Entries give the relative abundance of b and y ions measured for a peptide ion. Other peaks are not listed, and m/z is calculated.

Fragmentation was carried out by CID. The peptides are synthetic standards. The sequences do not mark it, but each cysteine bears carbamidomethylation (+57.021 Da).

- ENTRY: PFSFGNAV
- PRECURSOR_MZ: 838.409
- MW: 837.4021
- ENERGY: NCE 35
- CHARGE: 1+
1) Mz:245.1284, height:2, ann:b2
2) Mz:332.1605, height:10, ann:b3
3) Mz:479.2289, height:10, ann:b4
4) Mz:507.2562, height:23, ann:y5
5) Mz:536.2504, height:13, ann:b5
6) Mz:594.2882, height:27, ann:y6
7) Mz:650.2933, height:40, ann:b6
8) Mz:721.3304, height:100, ann:b7
9) Mz:741.3566, height:4, ann:y7
//

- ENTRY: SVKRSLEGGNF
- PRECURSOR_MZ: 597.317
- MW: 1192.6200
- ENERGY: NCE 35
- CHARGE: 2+
1) Mz:187.1077, height:5, ann:b2
2) Mz:280.1292, height:10, ann:y2
3) Mz:336.2136, height:1, ann:b6^2
4) Mz:337.1506, height:1, ann:y3
5) Mz:394.1721, height:11, ann:y4
6) Mz:400.7349, height:9, ann:b7^2
7) Mz:429.2456, height:4, ann:b8^2
8) Mz:440.2196, height:5, ann:y8^2
9) Mz:457.7563, height:7, ann:b9^2
10) Mz:471.3038, height:17, ann:b4
11) Mz:504.2671, height:52, ann:y9^2
12) Mz:514.7778, height:100, ann:b10^2
13) Mz:523.2147, height:13, ann:y5
14) Mz:553.8013, height:6, ann:y10^2
15) Mz:558.3358, height:7, ann:b5
16) Mz:636.2988, height:5, ann:y6
17) Mz:671.4199, height:38, ann:b6
18) Mz:723.3308, height:6, ann:y7
19) Mz:800.4625, height:81, ann:b7
20) Mz:857.4839, height:13, ann:b8
21) Mz:879.4319, height:19, ann:y8
22) Mz:914.5054, height:20, ann:b9
23) Mz:1007.5269, height:19, ann:y9
24) Mz:1028.5483, height:6, ann:b10
//

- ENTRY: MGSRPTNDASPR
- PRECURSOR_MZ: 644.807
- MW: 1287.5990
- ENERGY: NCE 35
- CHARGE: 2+
1) Mz:272.1717, height:4, ann:y2
2) Mz:359.2037, height:2, ann:y3
3) Mz:429.2092, height:1, ann:y8^2
4) Mz:430.2408, height:83, ann:y4
5) Mz:432.2024, height:11, ann:b4
6) Mz:545.2678, height:2, ann:y5
7) Mz:630.3028, height:9, ann:b6
8) Mz:744.3458, height:1, ann:b7
9) Mz:857.4112, height:28, ann:y8
10) Mz:859.3727, height:100, ann:b8
11) Mz:930.4098, height:4, ann:b9
12) Mz:1017.4418, height:11, ann:b10
//

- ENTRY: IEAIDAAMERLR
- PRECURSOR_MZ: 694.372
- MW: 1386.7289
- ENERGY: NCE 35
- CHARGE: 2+
1) Mz:243.1339, height:6, ann:b2
2) Mz:288.2030, height:4, ann:y2
3) Mz:314.1711, height:7, ann:b3
4) Mz:388.2158, height:2, ann:y6^2
5) Mz:423.7343, height:100, ann:y7^2
6) Mz:427.2551, height:4, ann:b4
7) Mz:444.3041, height:8, ann:y3
8) Mz:481.2478, height:5, ann:y8^2
9) Mz:537.7899, height:5, ann:y9^2
10) Mz:542.2820, height:3, ann:b5
11) Mz:550.7739, height:2, ann:b10^2
12) Mz:573.3467, height:48, ann:y4
13) Mz:613.3192, height:2, ann:b6
14) Mz:637.8297, height:10, ann:y11^2
15) Mz:704.3872, height:2, ann:y5
16) Mz:775.4243, height:3, ann:y6
17) Mz:815.3968, height:1, ann:b8
18) Mz:846.4614, height:12, ann:y7
19) Mz:944.4393, height:19, ann:b9
20) Mz:961.4884, height:4, ann:y8
21) Mz:1100.5405, height:4, ann:b10
22) Mz:1145.6095, height:2, ann:y10
23) Mz:1213.6245, height:8, ann:b11
//

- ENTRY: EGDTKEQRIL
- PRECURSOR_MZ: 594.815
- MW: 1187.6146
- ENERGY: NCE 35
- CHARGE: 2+
1) Mz:245.1860, height:6, ann:y2
2) Mz:266.1241, height:11, ann:b5^2
3) Mz:302.0983, height:7, ann:b3
4) Mz:329.6978, height:1, ann:y5^2
5) Mz:393.7452, height:12, ann:y6^2
6) Mz:401.2871, height:14, ann:y3
7) Mz:403.1460, height:16, ann:b4
8) Mz:444.2691, height:87, ann:y7^2
9) Mz:472.7253, height:47, ann:b8^2
10) Mz:501.7826, height:13, ann:y8^2
11) Mz:529.3456, height:100, ann:y4
12) Mz:530.2933, height:36, ann:y9^2
13) Mz:531.2409, height:24, ann:b5
14) Mz:658.3882, height:57, ann:y5
15) Mz:660.2835, height:16, ann:b6
16) Mz:786.4832, height:22, ann:y6
17) Mz:788.3421, height:7, ann:b7
18) Mz:887.5309, height:8, ann:y7
19) Mz:944.4432, height:2, ann:b8
20) Mz:1002.5579, height:1, ann:y8
21) Mz:1059.5793, height:1, ann:y9
//

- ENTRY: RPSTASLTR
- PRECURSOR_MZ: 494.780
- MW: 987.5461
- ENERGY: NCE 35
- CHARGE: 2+
1) Mz:175.1190, height:25, ann:y1
2) Mz:254.1611, height:6, ann:b2
3) Mz:389.2507, height:3, ann:y3
4) Mz:407.7245, height:9, ann:b8^2
5) Mz:416.7298, height:19, ann:y8^2
6) Mz:442.2408, height:6, ann:b4
7) Mz:476.2827, height:6, ann:y4
8) Mz:513.2780, height:6, ann:b5
9) Mz:547.3198, height:9, ann:y5
10) Mz:600.3100, height:12, ann:b6
11) Mz:648.3675, height:9, ann:y6
12) Mz:713.3940, height:34, ann:b7
13) Mz:735.3995, height:16, ann:y7
14) Mz:814.4418, height:47, ann:b8
15) Mz:832.4523, height:100, ann:y8
//

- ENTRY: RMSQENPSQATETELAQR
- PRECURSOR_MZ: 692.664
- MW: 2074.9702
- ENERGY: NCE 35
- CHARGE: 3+
1) Mz:288.1489, height:5, ann:b2
2) Mz:303.1775, height:23, ann:y2
3) Mz:316.6447, height:2, ann:b5^2
4) Mz:359.1981, height:1, ann:y6^2
5) Mz:373.6661, height:3, ann:b6^2
6) Mz:374.2146, height:42, ann:y3
7) Mz:375.1809, height:9, ann:b3
8) Mz:422.1925, height:3, ann:b7^2
9) Mz:423.7194, height:2, ann:y7^2
10) Mz:465.7085, height:13, ann:b8^2
11) Mz:474.2433, height:7, ann:y8^2
12) Mz:487.2987, height:34, ann:y4
13) Mz:503.2395, height:4, ann:b4
14) Mz:509.7618, height:7, ann:y9^2
15) Mz:529.7378, height:19, ann:b9^2
16) Mz:565.2564, height:56, ann:b10^2
17) Mz:573.7911, height:7, ann:y10^2
18) Mz:615.7802, height:32, ann:b11^2
19) Mz:616.3413, height:48, ann:y5
20) Mz:617.3071, height:18, ann:y11^2
21) Mz:632.2820, height:8, ann:b5
22) Mz:665.8335, height:14, ann:y12^2
23) Mz:680.3015, height:100, ann:b12^2
24) Mz:717.3890, height:56, ann:y6
25) Mz:722.8550, height:9, ann:y13^2
26) Mz:730.8254, height:14, ann:b13^2
27) Mz:746.3250, height:35, ann:b6
28) Mz:787.3763, height:8, ann:y14^2
29) Mz:795.3467, height:45, ann:b14^2
30) Mz:843.3777, height:20, ann:b7
31) Mz:846.4316, height:24, ann:y7
32) Mz:851.8887, height:84, ann:b15^2
33) Mz:887.4072, height:62, ann:b16^2
34) Mz:894.9216, height:3, ann:y16^2
35) Mz:930.4098, height:14, ann:b8
36) Mz:947.4792, height:22, ann:y8
37) Mz:951.4365, height:47, ann:b17^2
38) Mz:1018.5164, height:18, ann:y9
39) Mz:1058.4684, height:8, ann:b9
40) Mz:1129.5055, height:10, ann:b10
41) Mz:1146.5750, height:5, ann:y10
42) Mz:1230.5531, height:4, ann:b11
43) Mz:1359.5957, height:2, ann:b12
//

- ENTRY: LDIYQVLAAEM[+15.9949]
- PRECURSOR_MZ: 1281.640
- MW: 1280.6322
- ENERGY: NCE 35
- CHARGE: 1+
1) Mz:437.1701, height:2, ann:y4
2) Mz:505.2657, height:2, ann:b4
3) Mz:550.2542, height:9, ann:y5
4) Mz:633.3243, height:2, ann:b5
5) Mz:649.3225, height:5, ann:y6
6) Mz:732.3926, height:18, ann:b6
7) Mz:777.3811, height:4, ann:y7
8) Mz:845.4767, height:31, ann:b7
9) Mz:916.5139, height:67, ann:b8
10) Mz:940.4445, height:4, ann:y8
11) Mz:987.5510, height:96, ann:b9
12) Mz:1053.5286, height:1, ann:y9
13) Mz:1116.5935, height:100, ann:b10
//

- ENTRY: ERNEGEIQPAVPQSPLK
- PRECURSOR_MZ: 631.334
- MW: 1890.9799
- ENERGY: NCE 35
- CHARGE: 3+
1) Mz:286.1510, height:1, ann:b2
2) Mz:335.2001, height:8, ann:y6^2
3) Mz:357.2496, height:4, ann:y3
4) Mz:358.1539, height:2, ann:b6^2
5) Mz:384.7343, height:3, ann:y7^2
6) Mz:414.6960, height:14, ann:b7^2
7) Mz:444.2816, height:2, ann:y4
8) Mz:468.7793, height:100, ann:y9^2
9) Mz:478.7253, height:85, ann:b8^2
10) Mz:527.2516, height:6, ann:b9^2
11) Mz:529.2365, height:3, ann:b4
12) Mz:532.8086, height:10, ann:y10^2
13) Mz:562.7702, height:8, ann:b10^2
14) Mz:572.3402, height:3, ann:y5
15) Mz:586.2579, height:4, ann:b5
16) Mz:589.3506, height:5, ann:y11^2
17) Mz:612.3044, height:93, ann:b11^2
18) Mz:653.8719, height:2, ann:y12^2
19) Mz:669.3930, height:67, ann:y6
20) Mz:715.3005, height:11, ann:b6
21) Mz:724.8600, height:2, ann:b13^2
22) Mz:768.4614, height:14, ann:y7
23) Mz:828.3846, height:9, ann:b7
24) Mz:839.4985, height:3, ann:y8
25) Mz:873.4445, height:2, ann:b16^2
26) Mz:881.9760, height:2, ann:y16^2
27) Mz:936.5513, height:72, ann:y9
28) Mz:956.4432, height:38, ann:b8
29) Mz:1053.4960, height:1, ann:b9
30) Mz:1064.6099, height:2, ann:y10
31) Mz:1223.6014, height:1, ann:b11
//

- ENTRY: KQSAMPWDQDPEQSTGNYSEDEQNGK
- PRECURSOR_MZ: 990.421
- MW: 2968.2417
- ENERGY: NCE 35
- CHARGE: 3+
1) Mz:318.1772, height:1, ann:y3
2) Mz:415.2299, height:3, ann:b4
3) Mz:446.2358, height:3, ann:y4
4) Mz:546.2704, height:33, ann:b5
5) Mz:575.2784, height:6, ann:y5
6) Mz:643.3232, height:8, ann:b6
7) Mz:671.2813, height:3, ann:y12^2
8) Mz:690.3053, height:10, ann:y6
9) Mz:707.3088, height:1, ann:b12^2
10) Mz:714.7973, height:5, ann:y13^2
11) Mz:771.3381, height:9, ann:b13^2
12) Mz:778.8266, height:7, ann:y14^2
13) Mz:814.8541, height:6, ann:b14^2
14) Mz:819.3479, height:7, ann:y7
15) Mz:829.4025, height:9, ann:b7
16) Mz:865.3779, height:8, ann:b15^2
17) Mz:891.8743, height:66, ann:y16^2
18) Mz:893.8887, height:5, ann:b16^2
19) Mz:906.3799, height:33, ann:y8
20) Mz:944.4294, height:14, ann:b8
21) Mz:949.3878, height:13, ann:y17^2
22) Mz:950.9102, height:11, ann:b17^2
23) Mz:1013.4171, height:8, ann:y18^2
24) Mz:1032.4418, height:15, ann:b18^2
25) Mz:1069.4432, height:15, ann:y9
26) Mz:1070.9305, height:16, ann:y19^2
27) Mz:1072.4880, height:9, ann:b9
28) Mz:1075.9579, height:2, ann:b19^2
29) Mz:1140.4791, height:6, ann:b20^2
30) Mz:1183.4862, height:7, ann:y10
31) Mz:1187.5150, height:34, ann:b10
32) Mz:1197.9926, height:8, ann:b21^2
33) Mz:1212.4966, height:100, ann:y21^2
34) Mz:1240.5077, height:26, ann:y11
35) Mz:1262.5139, height:4, ann:b22^2
36) Mz:1278.0168, height:11, ann:y22^2
37) Mz:1313.5354, height:2, ann:y23^2
38) Mz:1326.5432, height:5, ann:b23^2
39) Mz:1341.5553, height:12, ann:y12
40) Mz:1357.0514, height:3, ann:y24^2
41) Mz:1383.5647, height:7, ann:b24^2
42) Mz:1412.0753, height:4, ann:b25^2
43) Mz:1413.6104, height:8, ann:b12
44) Mz:1421.0807, height:1, ann:y25^2
45) Mz:1428.5874, height:13, ann:y13
46) Mz:1541.6689, height:6, ann:b13
47) Mz:1556.6459, height:1, ann:y14
48) Mz:1628.7009, height:1, ann:b14
49) Mz:1782.7413, height:4, ann:y16
//

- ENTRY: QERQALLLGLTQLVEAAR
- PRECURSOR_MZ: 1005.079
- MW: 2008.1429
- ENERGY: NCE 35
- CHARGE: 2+
1) Mz:317.1932, height:13, ann:y3
2) Mz:414.2096, height:9, ann:b3
3) Mz:446.2358, height:4, ann:y4
4) Mz:542.2681, height:4, ann:b4
5) Mz:545.3042, height:4, ann:y5
6) Mz:561.8351, height:4, ann:b10^2
7) Mz:585.8457, height:4, ann:y11^2
8) Mz:612.3589, height:4, ann:b11^2
9) Mz:613.3052, height:9, ann:b5
10) Mz:658.3882, height:13, ann:y6
11) Mz:676.3882, height:4, ann:b12^2
12) Mz:698.9297, height:9, ann:y13^2
13) Mz:726.3893, height:17, ann:b6
14) Mz:732.9303, height:9, ann:b13^2
15) Mz:786.4468, height:9, ann:y7
16) Mz:798.4776, height:4, ann:y15^2
17) Mz:839.4734, height:22, ann:b7
18) Mz:876.5281, height:100, ann:y16^2
19) Mz:887.4945, height:22, ann:y8
20) Mz:918.0229, height:4, ann:b17^2
21) Mz:941.0494, height:26, ann:y17^2
22) Mz:952.5574, height:35, ann:b8
23) Mz:1057.6000, height:70, ann:y10
24) Mz:1122.6630, height:17, ann:b10
25) Mz:1170.6841, height:52, ann:y11
26) Mz:1223.7107, height:9, ann:b11
27) Mz:1283.7682, height:39, ann:y12
28) Mz:1351.7692, height:9, ann:b12
29) Mz:1396.8522, height:26, ann:y13
30) Mz:1464.8533, height:9, ann:b13
31) Mz:1467.8893, height:22, ann:y14
32) Mz:1563.9218, height:9, ann:b14
33) Mz:1595.9479, height:26, ann:y15
34) Mz:1692.9644, height:30, ann:b15
35) Mz:1835.0386, height:17, ann:b17
//

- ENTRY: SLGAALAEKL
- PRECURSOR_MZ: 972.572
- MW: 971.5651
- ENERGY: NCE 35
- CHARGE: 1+
1) Mz:329.1819, height:4, ann:b4
2) Mz:389.2395, height:5, ann:y3
3) Mz:400.2191, height:19, ann:b5
4) Mz:460.2766, height:40, ann:y4
5) Mz:513.3031, height:44, ann:b6
6) Mz:573.3607, height:35, ann:y5
7) Mz:584.3402, height:57, ann:b7
8) Mz:644.3978, height:28, ann:y6
9) Mz:713.3828, height:100, ann:b8
10) Mz:715.4349, height:22, ann:y7
11) Mz:772.4564, height:59, ann:y8
12) Mz:841.4778, height:80, ann:b9
13) Mz:885.5404, height:7, ann:y9
//

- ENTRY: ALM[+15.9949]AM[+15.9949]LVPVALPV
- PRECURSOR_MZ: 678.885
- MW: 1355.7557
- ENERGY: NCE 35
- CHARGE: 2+
1) Mz:215.1390, height:32, ann:y2
2) Mz:328.2231, height:6, ann:y3
3) Mz:399.2602, height:3, ann:y4
4) Mz:498.3286, height:2, ann:y5
5) Mz:550.2364, height:5, ann:b5
6) Mz:595.3813, height:92, ann:y6
7) Mz:663.3204, height:12, ann:b6
8) Mz:694.4498, height:8, ann:y7
9) Mz:762.3889, height:100, ann:b7
10) Mz:807.5339, height:3, ann:y8
11) Mz:958.5100, height:9, ann:b9
12) Mz:1029.5471, height:15, ann:b10
13) Mz:1142.6312, height:99, ann:b11
//

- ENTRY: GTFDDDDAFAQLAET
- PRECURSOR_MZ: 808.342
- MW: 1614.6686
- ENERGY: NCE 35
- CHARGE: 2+
1) Mz:249.1081, height:4, ann:y2
2) Mz:320.1452, height:5, ann:y3
3) Mz:421.1718, height:5, ann:b4
4) Mz:433.2293, height:17, ann:y4
5) Mz:536.1987, height:9, ann:b5
6) Mz:561.2878, height:28, ann:y5
7) Mz:632.3250, height:66, ann:y6
8) Mz:651.2256, height:13, ann:b6
9) Mz:766.2526, height:16, ann:b7
10) Mz:779.3934, height:67, ann:y7
11) Mz:837.2897, height:47, ann:b8
12) Mz:850.4305, height:10, ann:y8
13) Mz:965.4575, height:9, ann:y9
14) Mz:984.3582, height:100, ann:b9
15) Mz:1055.3953, height:38, ann:b10
16) Mz:1080.4844, height:6, ann:y10
17) Mz:1183.4539, height:49, ann:b11
18) Mz:1195.5114, height:6, ann:y11
19) Mz:1296.5378, height:31, ann:b12
20) Mz:1310.5383, height:5, ann:y12
21) Mz:1367.5750, height:34, ann:b13
22) Mz:1496.6176, height:5, ann:b14
//